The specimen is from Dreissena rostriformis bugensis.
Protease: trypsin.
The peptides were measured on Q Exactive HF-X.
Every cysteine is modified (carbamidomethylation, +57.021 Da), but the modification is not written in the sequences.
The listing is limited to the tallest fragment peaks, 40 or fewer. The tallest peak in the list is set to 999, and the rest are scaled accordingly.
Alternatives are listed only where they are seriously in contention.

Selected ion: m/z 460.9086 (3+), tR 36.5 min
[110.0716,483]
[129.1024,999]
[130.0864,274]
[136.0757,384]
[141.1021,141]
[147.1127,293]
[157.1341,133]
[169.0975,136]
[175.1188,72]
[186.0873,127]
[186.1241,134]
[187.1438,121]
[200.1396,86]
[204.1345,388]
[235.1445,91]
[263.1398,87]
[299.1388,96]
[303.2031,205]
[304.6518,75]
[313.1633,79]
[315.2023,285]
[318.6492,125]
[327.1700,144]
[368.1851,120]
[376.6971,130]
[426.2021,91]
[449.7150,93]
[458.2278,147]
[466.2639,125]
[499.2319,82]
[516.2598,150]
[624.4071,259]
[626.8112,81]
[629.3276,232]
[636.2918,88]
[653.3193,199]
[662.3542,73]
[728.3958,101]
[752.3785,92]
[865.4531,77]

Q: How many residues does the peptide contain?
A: A total of 12 residues.

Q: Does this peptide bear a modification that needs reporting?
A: Negative.

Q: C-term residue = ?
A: It is lysine (K).

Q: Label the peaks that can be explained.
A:
147.1127 → y1
204.1345 → y2
303.2031 → y3
466.2639 → y4
629.3276 → y5
728.3958 → y6
865.4531 → y7
626.8112 → y11(2+)
186.1241 → b2
516.2598 → b5
653.3193 → b6
752.3785 → b7
376.6971 → b7(2+)
458.2278 → b8(2+)
129.1024 → y1-18
130.0864 → y1-17
169.0975 → b2-17
499.2319 → b5-17
636.2918 → b6-17
318.6492 → b6-17(2+)
368.1851 → b7-17(2+)
449.7150 → b8-17(2+)
186.0873 → internal-GQ
235.1445 → internal-VY-28
263.1398 → internal-VY
426.2021 → internal-VYY
110.0716 → imm. H
136.0757 → imm. Y

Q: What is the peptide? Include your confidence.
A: KGQMAHVYYVGK - confident, 99%